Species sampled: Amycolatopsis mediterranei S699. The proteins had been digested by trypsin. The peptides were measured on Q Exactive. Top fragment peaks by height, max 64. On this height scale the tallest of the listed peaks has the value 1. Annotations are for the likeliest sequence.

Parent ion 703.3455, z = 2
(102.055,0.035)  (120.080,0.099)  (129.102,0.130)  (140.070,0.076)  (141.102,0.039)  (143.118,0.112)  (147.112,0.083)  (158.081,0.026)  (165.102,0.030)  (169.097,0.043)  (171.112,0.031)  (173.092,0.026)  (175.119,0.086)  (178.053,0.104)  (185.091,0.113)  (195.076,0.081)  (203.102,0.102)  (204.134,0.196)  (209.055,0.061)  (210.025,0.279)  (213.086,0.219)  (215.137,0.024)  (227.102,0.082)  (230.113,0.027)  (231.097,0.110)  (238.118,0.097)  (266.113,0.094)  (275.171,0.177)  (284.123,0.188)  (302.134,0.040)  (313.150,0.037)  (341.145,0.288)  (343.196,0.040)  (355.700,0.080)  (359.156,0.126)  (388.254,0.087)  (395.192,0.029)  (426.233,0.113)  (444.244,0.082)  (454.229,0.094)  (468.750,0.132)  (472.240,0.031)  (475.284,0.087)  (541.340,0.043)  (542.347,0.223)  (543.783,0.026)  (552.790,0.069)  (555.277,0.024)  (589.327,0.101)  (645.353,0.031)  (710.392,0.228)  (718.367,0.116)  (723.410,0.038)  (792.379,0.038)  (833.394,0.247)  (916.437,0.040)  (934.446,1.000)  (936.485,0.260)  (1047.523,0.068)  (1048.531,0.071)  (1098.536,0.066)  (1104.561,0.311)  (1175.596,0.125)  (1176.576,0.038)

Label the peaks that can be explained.
147.112 y1+ | 204.134 y2+ | 275.171 y3+ | 388.254 y4+ | 475.284 y5+ | 589.327 y6+ | 718.367 y7+ | 833.394 y8+ | 934.446 y9+ | 1047.523 y10+ | 1104.561 y11+ | 1175.596 y12+ | 231.097 b2+ | 302.134 b3+ | 359.156 b4+ | 472.240 b5+ | 129.102 y1-H2O+ | 916.437 y9-H2O+ | 543.783 y11-H2O++ | 213.086 b2-H2O+ | 284.123 b3-H2O+ | 341.145 b4-H2O+ | 454.229 b5-H2O+ | 555.277 b6-H2O+ | 102.055 a1+ | 203.102 a2+ | 444.244 a5+ | 143.118 internal GI-CO | 171.112 internal GI | 173.092 internal TA | 215.137 internal IT | 230.113 internal TAG | 343.196 internal TAGI | 1048.531 y10+ isotope

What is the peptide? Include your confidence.
  ETAGITDENSLAGK [99%]